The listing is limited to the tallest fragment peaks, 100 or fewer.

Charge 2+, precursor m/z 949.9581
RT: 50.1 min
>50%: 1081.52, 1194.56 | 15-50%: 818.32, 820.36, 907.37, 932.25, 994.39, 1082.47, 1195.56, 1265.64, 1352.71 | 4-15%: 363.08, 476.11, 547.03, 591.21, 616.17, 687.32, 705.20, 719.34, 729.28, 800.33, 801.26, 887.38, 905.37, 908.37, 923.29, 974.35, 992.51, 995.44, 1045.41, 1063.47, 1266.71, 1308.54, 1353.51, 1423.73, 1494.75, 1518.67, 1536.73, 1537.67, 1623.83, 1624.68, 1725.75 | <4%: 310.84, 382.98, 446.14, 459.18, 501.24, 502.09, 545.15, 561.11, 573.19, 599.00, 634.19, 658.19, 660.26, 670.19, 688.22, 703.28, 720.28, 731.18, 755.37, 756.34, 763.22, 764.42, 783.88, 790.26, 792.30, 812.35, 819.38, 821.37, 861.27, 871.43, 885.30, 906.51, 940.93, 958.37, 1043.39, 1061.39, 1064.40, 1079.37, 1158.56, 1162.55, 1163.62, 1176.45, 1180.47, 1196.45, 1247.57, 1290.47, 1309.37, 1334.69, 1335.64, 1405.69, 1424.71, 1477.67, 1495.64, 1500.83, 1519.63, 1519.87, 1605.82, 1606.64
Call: FQEAASAISSSTQDLSTR
Posterior probability: 99%
Modifications: none
Calculated mass: 1897.9017 Da
Bond coverage: 11 of 17
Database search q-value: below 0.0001
Observed mass: 1897.902 Da
Order not fixed by the main ion series: F1-E3, D14-L15, S16-R18
Fragment assignments:
1081.52 → y10
1194.56 → y11
994.39 → y9
1082.47 → y10 M+1
1352.71 → y13
1195.56 → y11 M+1
818.32 → b8
907.37 → y8
1265.64 → y12
820.36 → y7
1536.73 → b15
1423.73 → y14 or b14
800.33 → b8-H2O
905.37 → b9
995.44 → y9 M+1
705.20 → b7
1537.67 → b15 M+1
1518.67 → b15-H2O
591.21 → y5
908.37 → y8 M+1
1266.71 → y12 M+1
719.34 → y6
887.38 → b9-H2O
363.08 → y3
1494.75 → y15
1063.47 → y10-H2O
616.17 → b6-H2O
974.35 → b10-H2O
1308.54 → b13
992.51 → b10
687.32 → b7-H2O
634.19 → b6
1180.47 → b12
1495.64 → y15 M+1
1162.55 → b12-H2O
1309.37 → b13 M+1
819.38 → b8 M+1
1079.37 → b11
1061.39 → b11-H2O
940.93 → prec-H2O++
821.37 → y7 M+1
573.19 → y5-H2O
790.26 → a8
1477.67 → y15-NH3
1176.45 → y11-H2O
720.28 → y6 M+1
906.51 → b9 M+1
1247.57 → y12-H2O

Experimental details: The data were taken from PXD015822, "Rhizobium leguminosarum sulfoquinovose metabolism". The sample material stems from Rhizobium cf. leguminosarum. Sample conditions: material: whole cell lysate; treatment: sulfoquinovose. The peptides come from proteins digested with trypsin. Measured on LTQ Orbitrap Elite (CID). Fragment m/z values are accurate only to about 0.5.